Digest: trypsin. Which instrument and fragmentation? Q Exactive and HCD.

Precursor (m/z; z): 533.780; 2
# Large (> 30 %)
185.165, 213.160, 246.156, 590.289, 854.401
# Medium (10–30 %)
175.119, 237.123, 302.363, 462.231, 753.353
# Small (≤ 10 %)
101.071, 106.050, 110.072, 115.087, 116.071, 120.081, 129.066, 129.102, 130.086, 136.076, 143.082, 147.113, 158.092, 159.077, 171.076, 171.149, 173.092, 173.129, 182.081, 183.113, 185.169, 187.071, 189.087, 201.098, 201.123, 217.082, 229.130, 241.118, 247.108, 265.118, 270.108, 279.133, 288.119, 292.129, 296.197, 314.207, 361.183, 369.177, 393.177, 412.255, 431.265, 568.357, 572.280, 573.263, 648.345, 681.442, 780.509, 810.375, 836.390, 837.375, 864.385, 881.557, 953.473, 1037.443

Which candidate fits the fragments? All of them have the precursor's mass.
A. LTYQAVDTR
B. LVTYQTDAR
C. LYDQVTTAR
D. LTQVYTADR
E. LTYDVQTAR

B

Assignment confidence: 99%
Annotated peaks: y1 at 175.119, y2 at 246.156, y3 at 361.183, y4 at 462.231, y5 at 590.289, y6 at 753.353, y7 at 854.401, y8 at 953.473, b2 at 213.160, b3 at 314.207, y1-NH3 at 158.092, y2-NH3 at 229.130, y5-H2O at 572.280, y5-NH3 at 573.263, y7-H2O at 836.390, y7-NH3 at 837.375, b3-H2O at 296.197, a2 at 185.165, DA-CO internal at 159.077, VT-CO internal at 173.129, VT-H2O internal at 183.113, DA internal at 187.071, TD-CO internal at 189.087, VT internal at 201.123, TD internal at 217.082, TY-CO internal at 237.123, TY-H2O internal at 247.108, TY internal at 265.118, TDA-H2O internal at 270.108, TDA internal at 288.119, YQ internal at 292.129, TYQ internal at 393.177, imm Q at 101.071, imm Y at 136.076